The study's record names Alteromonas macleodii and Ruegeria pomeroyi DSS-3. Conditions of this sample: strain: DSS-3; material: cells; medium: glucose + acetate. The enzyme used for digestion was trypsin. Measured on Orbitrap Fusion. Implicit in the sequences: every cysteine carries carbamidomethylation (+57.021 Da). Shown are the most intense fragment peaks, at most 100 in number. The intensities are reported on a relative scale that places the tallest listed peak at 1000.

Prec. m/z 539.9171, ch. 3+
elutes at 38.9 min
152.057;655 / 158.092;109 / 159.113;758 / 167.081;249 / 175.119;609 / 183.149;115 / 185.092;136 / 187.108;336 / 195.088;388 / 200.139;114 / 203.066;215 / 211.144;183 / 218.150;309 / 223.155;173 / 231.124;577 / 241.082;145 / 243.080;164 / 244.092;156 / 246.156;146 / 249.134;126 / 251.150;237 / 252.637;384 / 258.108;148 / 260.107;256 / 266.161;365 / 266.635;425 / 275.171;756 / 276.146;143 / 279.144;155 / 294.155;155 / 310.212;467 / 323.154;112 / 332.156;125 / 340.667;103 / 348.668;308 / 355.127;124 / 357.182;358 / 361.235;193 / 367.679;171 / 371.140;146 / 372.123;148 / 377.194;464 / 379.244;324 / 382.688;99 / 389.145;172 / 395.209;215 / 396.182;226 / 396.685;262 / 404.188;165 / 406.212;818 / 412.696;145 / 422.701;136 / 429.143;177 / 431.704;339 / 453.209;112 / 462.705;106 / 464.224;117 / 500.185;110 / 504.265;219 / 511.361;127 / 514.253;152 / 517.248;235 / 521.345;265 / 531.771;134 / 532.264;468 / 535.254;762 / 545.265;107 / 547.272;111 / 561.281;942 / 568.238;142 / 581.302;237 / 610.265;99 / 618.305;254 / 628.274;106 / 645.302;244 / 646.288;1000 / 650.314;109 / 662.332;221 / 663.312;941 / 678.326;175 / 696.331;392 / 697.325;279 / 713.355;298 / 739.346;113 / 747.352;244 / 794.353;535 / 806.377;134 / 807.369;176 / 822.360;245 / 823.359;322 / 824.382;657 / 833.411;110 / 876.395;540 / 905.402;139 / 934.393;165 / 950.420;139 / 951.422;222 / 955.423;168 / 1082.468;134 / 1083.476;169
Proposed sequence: KHISDDQMQEMGAK 0.99
Modifications: none; Formula: C65H108N20O24S2; Theoretical neutral mass: 1616.7287 Da; Error: +0.5 ppm; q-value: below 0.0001; From protein: Spermidine/putrescine ABC transporter, periplasmic substrate-binding protein (SPO2007, Q5LRW4); Protein's organism: Ruegeria pomeroyi; Observed mass: 1616.729 Da; Residues the ladder does not order: K1-H2, S4-D5, A13-K14
Labelled peaks:
m/z 200.14: y2-H2O
m/z 218.15: y2
m/z 249.13: b2-NH3
m/z 260.11: int(MGA)
m/z 266.16: b2
m/z 275.17: y3
m/z 323.15: y6-H2O 2+
m/z 332.16: y6 2+
m/z 348.67: b6 2+
m/z 361.24: b3-H2O
m/z 371.14: int(MQE-H2O)
m/z 379.24: b3
m/z 389.15: int(MQE)
m/z 404.19: b7-NH3 2+
m/z 406.21: y4
m/z 412.70: b7 2+
m/z 453.21: int(HISD)
m/z 517.25: y5-H2O
m/z 535.25: y5
m/z 581.30: b5
m/z 645.30: y6-H2O
m/z 646.29: y6-NH3
m/z 663.31: y6
m/z 696.33: b6
m/z 794.35: y7
m/z 806.38: b7-H2O
m/z 807.37: b7-NH3
m/z 824.38: b7
m/z 955.42: b8